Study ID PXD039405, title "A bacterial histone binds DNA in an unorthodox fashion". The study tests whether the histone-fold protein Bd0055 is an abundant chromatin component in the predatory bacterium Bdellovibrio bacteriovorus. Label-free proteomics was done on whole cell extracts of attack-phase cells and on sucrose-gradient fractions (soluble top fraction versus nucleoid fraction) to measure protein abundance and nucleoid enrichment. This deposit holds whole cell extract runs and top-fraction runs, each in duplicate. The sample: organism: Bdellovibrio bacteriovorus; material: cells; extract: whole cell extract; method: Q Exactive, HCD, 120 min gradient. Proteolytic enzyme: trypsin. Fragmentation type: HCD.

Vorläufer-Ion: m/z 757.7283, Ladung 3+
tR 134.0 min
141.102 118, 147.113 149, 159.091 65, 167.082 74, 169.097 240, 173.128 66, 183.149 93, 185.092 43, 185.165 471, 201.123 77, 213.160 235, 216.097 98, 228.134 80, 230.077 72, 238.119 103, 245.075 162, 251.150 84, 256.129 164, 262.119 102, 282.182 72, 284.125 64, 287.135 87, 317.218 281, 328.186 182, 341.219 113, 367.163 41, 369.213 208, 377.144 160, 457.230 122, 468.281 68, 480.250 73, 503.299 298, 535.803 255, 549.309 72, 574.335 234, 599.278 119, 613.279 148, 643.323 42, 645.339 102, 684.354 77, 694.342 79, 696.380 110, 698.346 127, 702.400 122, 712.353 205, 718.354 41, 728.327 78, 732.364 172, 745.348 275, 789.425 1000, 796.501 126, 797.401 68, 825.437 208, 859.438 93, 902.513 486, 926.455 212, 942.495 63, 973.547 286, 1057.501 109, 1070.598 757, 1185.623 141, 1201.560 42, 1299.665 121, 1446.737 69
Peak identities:
mz,ion
141.102,PA-CO internal
147.113,y1
159.091,imm(W)
167.082,PS-H2O internal
169.097,PA internal
173.128,IS-CO internal
185.092,PS internal
185.165,a2
201.123,IS internal
213.160,b2
216.097,SQ internal
230.077,ND internal
238.119,PSA-H2O internal
245.075,DE internal
256.129,PSA internal
262.119,FN internal
282.182,PAI internal
284.125,DPA internal
287.135,SQA internal
317.218,y3
328.186,b3
369.213,PSAL internal
377.144,FND internal
457.230,b4
503.299,y4
535.803,y10++
574.335,y5
684.354,a7
694.342,b7-H2O
702.400,y6
712.353,b7
789.425,y7
825.437,b8
902.513,y8
973.547,y9
1070.598,y10
1185.623,y11
1299.665,y12
1446.737,y13
Interpretation: VIDEPSALFNDPAISQAWGLK
Estimated confidence: near certain
Mods: none | Elemental formula: C104H159N25O32 | Calculated mass: 2270.1583 Da | Precursor mass error: +2.1 ppm | Matched intensity: 75% | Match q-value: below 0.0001 | Protein match: Serine protease/subtilase (B9G79_12375, A0A1Z3NA47) | Protein positions: 68-88 | Species: Bdellovibrio bacteriovorus | Residues whose order the peaks leave open: V1-I2, P5-A7, G19-L20